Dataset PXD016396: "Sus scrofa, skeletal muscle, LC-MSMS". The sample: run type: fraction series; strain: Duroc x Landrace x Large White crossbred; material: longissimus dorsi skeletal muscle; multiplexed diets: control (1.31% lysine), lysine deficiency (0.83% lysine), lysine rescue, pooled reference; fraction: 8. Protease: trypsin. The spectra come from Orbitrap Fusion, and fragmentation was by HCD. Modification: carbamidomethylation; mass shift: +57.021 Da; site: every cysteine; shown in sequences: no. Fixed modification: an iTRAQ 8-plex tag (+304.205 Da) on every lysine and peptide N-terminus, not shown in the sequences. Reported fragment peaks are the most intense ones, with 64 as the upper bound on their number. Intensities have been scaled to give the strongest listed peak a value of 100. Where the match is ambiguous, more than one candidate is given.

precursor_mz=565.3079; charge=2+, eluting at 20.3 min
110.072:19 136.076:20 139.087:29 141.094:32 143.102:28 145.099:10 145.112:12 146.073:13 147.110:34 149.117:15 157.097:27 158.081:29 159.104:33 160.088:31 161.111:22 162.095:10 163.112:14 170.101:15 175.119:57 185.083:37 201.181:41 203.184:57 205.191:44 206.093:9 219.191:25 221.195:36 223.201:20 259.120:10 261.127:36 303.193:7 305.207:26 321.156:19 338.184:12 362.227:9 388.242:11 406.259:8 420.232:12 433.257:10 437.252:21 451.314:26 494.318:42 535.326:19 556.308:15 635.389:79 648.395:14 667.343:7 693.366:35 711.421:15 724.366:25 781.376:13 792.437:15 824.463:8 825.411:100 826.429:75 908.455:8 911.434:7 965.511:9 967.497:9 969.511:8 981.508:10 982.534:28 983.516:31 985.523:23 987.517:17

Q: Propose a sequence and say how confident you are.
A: TGTEVYR (confidence 95%)

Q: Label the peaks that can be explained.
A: y(1) +R at 175.119, y(2) +Y at 338.184, y(3) +V at 437.252, y(5) +TE at 667.343, y(6) +G at 724.366, b(1) +T at 406.259, b(4) +GTE at 693.366, b(5) +V at 792.437, y(2)-NH3 at 321.156, y(3)-NH3 at 420.232, p-H2O^2 at 556.308, immonium Y at 136.076

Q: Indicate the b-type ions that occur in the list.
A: b1, b4 and b5.

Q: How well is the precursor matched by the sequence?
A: Compared with the calculated m/z (565.3114), the error amounts to -6.1 ppm.

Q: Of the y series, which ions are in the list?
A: y1, y2, y3, y5 and y6.